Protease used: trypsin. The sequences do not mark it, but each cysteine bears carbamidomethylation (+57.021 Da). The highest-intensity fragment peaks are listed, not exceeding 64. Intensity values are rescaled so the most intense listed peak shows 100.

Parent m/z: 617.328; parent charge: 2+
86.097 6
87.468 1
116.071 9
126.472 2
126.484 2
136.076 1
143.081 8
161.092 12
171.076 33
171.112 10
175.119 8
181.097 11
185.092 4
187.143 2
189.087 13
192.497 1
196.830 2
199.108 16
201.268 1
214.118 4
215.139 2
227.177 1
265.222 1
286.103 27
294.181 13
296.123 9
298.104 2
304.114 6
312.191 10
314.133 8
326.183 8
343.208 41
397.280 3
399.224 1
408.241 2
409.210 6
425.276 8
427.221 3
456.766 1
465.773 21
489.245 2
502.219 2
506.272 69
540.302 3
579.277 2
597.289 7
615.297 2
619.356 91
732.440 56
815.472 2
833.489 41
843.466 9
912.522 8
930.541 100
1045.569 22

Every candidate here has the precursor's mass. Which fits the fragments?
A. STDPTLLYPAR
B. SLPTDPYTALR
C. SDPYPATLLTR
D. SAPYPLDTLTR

The answer is STDPTLLYPAR, option A. The number of matched b and y ions is 13 for A, 2 for B, 1 for C and 3 for D.

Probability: 0.99
Fragment ions: 86.10 = imm(L/I) | 136.08 = imm(Y) | 161.09 = a2 | 171.08 = b2-H2O | 171.11 = int. PT-CO | 175.12 = y1 | 181.10 = int. PT-H2O | 187.14 = int. TL-CO | 189.09 = b2 | 199.11 = int. PT | 215.14 = int. TL | 227.18 = int. LL | 286.10 = b3-H2O | 294.18 = int. PTL-H2O | 296.12 = int. TDP-H2O | 304.11 = b3 | 312.19 = int. PTL | 314.13 = int. TDP | 326.18 = y3-NH3 | 343.21 = y3 | 408.24 = y7-H2O(2+) | 425.28 = int. PTLL | 427.22 = int. DPTL | 456.77 = y8-H2O(2+) | 465.77 = y8(2+) | 489.25 = y4-NH3 | 502.22 = b5 | 506.27 = y4 | 597.29 = b6-H2O | 615.30 = b6 | 619.36 = y5 | 732.44 = y6 | 815.47 = y7-H2O | 833.49 = y7 | 912.52 = y8-H2O | 930.54 = y8 | 1045.57 = y9